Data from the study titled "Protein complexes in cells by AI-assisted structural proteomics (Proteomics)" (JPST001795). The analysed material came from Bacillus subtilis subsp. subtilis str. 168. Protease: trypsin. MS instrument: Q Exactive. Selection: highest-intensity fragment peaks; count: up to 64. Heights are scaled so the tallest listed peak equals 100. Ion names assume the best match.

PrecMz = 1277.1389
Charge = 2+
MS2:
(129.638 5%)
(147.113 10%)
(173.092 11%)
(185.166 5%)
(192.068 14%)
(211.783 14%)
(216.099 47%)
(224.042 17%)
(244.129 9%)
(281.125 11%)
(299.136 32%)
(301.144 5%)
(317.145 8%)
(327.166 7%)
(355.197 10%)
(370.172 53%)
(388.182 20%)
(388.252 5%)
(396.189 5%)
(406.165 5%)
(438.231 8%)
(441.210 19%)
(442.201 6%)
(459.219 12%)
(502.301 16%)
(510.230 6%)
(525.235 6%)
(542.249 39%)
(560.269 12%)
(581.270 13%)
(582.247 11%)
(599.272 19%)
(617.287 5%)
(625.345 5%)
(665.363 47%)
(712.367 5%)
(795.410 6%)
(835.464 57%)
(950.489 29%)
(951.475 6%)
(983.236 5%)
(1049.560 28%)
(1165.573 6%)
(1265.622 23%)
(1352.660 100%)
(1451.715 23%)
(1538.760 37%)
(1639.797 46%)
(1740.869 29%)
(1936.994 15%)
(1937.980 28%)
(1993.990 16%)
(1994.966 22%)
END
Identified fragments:
y1 +K	147.113
y3 +QI	388.252
y4 +N	502.301
y5 +Y	665.363
y7 +GI	835.464
y8 +D	950.489
y9 +V	1049.560
y11 +TD	1265.622
y12 +S	1352.660
y13 +V	1451.715
y14 +S	1538.760
y15 +T	1639.797
y16 +T	1740.869
y18 +PV	1936.994
y19 +G	1993.990
b2 +NT	216.099
b3 +T	317.145
b4 +A	388.182
b5 +A	459.219
b6 +T	560.269
b7 +G	617.287
b3-18	299.136
b4-18	370.172
b5-18	441.210
b5-17	442.201
b6-18	542.249
b7-18	599.272
b9-18	795.410
internal TA	173.092
internal TAA	244.129
internal ATGP	327.166
internal TGPV	355.197
Assignment: NTTAATGPVTTSVSTDVDGIYNQIK (99%)
Modifications: none; Intensity explained: 80%; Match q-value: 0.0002; Protein match: Flagellar hook-associated protein 2 (fliD, P39738); Residues: 255-279; Species: Bacillus subtilis; Neutral mass: 2552.263 Da; Order taken from the database: N1-T2, P8-V9, T15-D16, G19-I20, Q23-I24